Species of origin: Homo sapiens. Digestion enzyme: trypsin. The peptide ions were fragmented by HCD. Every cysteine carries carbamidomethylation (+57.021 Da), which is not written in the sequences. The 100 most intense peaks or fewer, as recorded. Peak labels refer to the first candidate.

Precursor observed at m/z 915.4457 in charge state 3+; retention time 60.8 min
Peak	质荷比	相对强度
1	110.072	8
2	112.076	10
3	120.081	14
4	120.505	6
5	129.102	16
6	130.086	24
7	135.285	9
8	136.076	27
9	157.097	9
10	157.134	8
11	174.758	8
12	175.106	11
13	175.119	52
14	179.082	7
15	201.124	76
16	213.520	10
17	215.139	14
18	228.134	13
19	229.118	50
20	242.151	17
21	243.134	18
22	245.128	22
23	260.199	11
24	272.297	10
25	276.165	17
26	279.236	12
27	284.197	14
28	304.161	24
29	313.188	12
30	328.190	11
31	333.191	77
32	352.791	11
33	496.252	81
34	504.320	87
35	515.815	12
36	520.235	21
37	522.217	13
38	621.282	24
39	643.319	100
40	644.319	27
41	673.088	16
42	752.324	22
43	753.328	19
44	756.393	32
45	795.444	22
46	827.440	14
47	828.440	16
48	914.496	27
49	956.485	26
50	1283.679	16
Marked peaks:
175.12 y(1)+
276.17 y(2)+
333.19 y(3)+
496.25 y(4)+
643.32 y(5)+
756.39 y(6)+
827.44 y(7)+
956.49 y(8)+
328.19 b(3)+
201.12 internal-LD-CO
215.14 internal-LE-CO
228.13 internal-IN
229.12 internal-LD
243.13 internal-LE
284.20 internal-LGL
120.08 immonium F
136.08 immonium Y
644.32 y(5)+ isotope
Best match: VLDCAMDACINLGLLEEALFYGTR, probability 90%
Theoretical neutral mass: 2743.3019 Da | Bonds covered: 9 of 23 | From protein: Histone-lysine N-methyltransferase SMYD3 (SMYD3, Q9H7B4) | Taxon: Homo sapiens